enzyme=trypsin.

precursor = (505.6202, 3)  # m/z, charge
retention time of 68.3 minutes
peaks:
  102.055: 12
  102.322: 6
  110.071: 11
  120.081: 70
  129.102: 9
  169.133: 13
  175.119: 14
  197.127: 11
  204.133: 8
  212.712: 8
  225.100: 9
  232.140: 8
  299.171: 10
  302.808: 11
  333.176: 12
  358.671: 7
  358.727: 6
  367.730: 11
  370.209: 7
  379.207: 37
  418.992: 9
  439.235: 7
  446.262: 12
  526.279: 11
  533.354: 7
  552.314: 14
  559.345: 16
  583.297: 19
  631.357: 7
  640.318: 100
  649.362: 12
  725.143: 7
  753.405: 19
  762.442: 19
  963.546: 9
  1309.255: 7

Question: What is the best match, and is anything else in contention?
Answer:
1) ITLHSPLLGGFFGR: almost certain

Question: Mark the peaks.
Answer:
y1 175.119
y2 232.140
y3 379.207
y4 526.279
y5 583.297
y6 640.318
y7 753.405
y9 963.546
b5 552.314
b6 649.362
b7 762.442
b2-18 197.127
b6-18 631.357
immonium H 110.071
immonium F 120.081

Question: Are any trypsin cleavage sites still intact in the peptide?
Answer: No site was missed.

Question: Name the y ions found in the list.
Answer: y1, y2, y3, y4, y5, y6, y7 and y9.

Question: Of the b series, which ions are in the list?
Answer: b5, b6 and b7.

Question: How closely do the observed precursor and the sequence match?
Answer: We calculate m/z 505.6208, so the error is -1.2 ppm.